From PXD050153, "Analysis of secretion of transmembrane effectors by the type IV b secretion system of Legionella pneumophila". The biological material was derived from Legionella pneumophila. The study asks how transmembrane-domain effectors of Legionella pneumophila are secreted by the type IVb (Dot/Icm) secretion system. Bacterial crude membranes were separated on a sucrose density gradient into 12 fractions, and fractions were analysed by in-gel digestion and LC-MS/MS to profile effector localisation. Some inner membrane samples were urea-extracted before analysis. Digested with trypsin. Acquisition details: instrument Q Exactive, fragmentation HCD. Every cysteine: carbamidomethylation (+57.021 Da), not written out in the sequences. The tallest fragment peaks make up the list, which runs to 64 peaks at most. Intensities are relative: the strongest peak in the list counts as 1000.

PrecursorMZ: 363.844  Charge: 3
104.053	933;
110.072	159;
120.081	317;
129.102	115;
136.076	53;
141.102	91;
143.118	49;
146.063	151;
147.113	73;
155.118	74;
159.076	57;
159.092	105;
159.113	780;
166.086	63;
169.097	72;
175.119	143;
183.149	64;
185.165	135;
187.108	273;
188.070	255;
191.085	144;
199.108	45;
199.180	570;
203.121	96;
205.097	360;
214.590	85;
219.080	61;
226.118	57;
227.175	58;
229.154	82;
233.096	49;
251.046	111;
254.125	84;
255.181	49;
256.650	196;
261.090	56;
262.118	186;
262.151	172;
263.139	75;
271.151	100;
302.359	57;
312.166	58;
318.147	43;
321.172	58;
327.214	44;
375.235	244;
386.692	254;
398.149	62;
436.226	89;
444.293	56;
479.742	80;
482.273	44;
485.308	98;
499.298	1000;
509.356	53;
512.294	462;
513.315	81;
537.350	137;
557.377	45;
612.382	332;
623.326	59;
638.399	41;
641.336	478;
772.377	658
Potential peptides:
  MSVMEHLSR (firm)
Modified residues: none | Calculated monoisotopic mass: 1088.5107 Da | Share of listed intensity explained: 39% | Backbone bonds with an ion: 8 of 8 | Observed mass: 1088.510 Da
Annotation:
104.053	933 <Imm-M>;
110.072	159 <Imm-H>;
120.081	317 <unknown>;
129.102	115 <unknown>;
136.076	53 <unknown>;
141.102	91 <unknown>;
143.118	49 <unknown>;
146.063	151 <unknown>;
147.113	73 <unknown>;
155.118	74 <unknown>;
159.076	57 <unknown>;
159.092	105 <unknown>;
159.113	780 <unknown>;
166.086	63 <unknown>;
169.097	72 <unknown>;
175.119	143 <y1>;
183.149	64 <unknown>;
185.165	135 <unknown>;
187.108	273 <unknown>;
188.070	255 <unknown>;
191.085	144 <a2>;
199.108	45 <unknown>;
199.180	570 <unknown>;
203.121	96 <unknown>;
205.097	360 <unknown>;
214.590	85 <unknown>;
219.080	61 <b2>;
226.118	57 <unknown>;
227.175	58 <unknown>;
229.154	82 <unknown>;
233.096	49 <unknown>;
251.046	111 <unknown>;
254.125	84 <unknown>;
255.181	49 <unknown>;
256.650	196 <y4^2+>;
261.090	56 <unknown>;
262.118	186 <unknown>;
262.151	172 <y2>;
263.139	75 <unknown>;
271.151	100 <unknown>;
302.359	57 <unknown>;
312.166	58 <y5-H2O^2+>;
318.147	43 <b3>;
321.172	58 <y5^2+>;
327.214	44 <unknown>;
375.235	244 <y3>;
386.692	254 <y6^2+>;
398.149	62 <internal-MEH>;
436.226	89 <y7^2+>;
444.293	56 <unknown>;
479.742	80 <y8^2+>;
482.273	44 <unknown>;
485.308	98 <unknown>;
499.298	1000 <unknown>;
509.356	53 <unknown>;
512.294	462 <y4>;
513.315	81 <unknown>;
537.350	137 <unknown>;
557.377	45 <unknown>;
612.382	332 <unknown>;
623.326	59 <y5-H2O>;
638.399	41 <unknown>;
641.336	478 <y5>;
772.377	658 <y6>